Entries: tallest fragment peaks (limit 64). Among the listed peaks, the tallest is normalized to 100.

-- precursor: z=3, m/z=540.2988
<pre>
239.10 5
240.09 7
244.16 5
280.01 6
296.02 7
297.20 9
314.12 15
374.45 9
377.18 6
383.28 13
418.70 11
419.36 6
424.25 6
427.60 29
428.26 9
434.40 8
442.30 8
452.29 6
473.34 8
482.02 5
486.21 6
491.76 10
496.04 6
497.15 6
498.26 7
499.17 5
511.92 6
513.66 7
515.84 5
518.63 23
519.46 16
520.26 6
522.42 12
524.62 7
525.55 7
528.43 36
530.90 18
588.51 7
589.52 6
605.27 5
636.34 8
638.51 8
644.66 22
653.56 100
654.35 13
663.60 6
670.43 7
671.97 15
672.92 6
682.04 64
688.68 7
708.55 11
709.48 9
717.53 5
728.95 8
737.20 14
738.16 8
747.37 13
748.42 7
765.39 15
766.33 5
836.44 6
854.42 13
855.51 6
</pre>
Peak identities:
m/z 244.16: y2 +PK
m/z 442.30: y4 +PT
m/z 670.43: y6 +EV
m/z 854.42: y8 +PS
m/z 427.60: y8++
m/z 653.56: y12++
m/z 717.53: y13++ +Q
m/z 314.12: b2 +(+57.02)-KQ
m/z 636.34: b5 +PPK
m/z 765.39: b6 +E
m/z 737.20: b13++
m/z 424.25: y4-H2O
m/z 297.20: b2-NH3
m/z 747.37: b6-H2O
m/z 530.90: b9-H2O++
m/z 383.28: a3 or b6++
m/z 766.33: b6 M+1
m/z 855.51: y8 M+1
Best hit: (+57.02)-KQPPKEPSEVPTPK - 45%; or K(+57.02)QPPKEPSEVPTPK - 40%; or none of these - 15%
The site of the modification is ambiguous.

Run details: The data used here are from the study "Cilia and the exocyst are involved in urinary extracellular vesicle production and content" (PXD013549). Sample species: Canis lupus familiaris. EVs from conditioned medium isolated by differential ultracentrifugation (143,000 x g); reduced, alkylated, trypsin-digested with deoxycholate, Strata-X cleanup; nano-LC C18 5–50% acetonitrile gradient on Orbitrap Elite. The sample: strain: MDCK; material: extracellular vesicles from conditioned medium; medium: MEM with 5% exosome-depleted FBS; extract: ultracentrifugation pellet, tryptic digest. Peptides were generated by digestion with trypsin. The instrument was LTQ Orbitrap Elite. Fragment masses are of low resolution, good to about 0.5 m/z.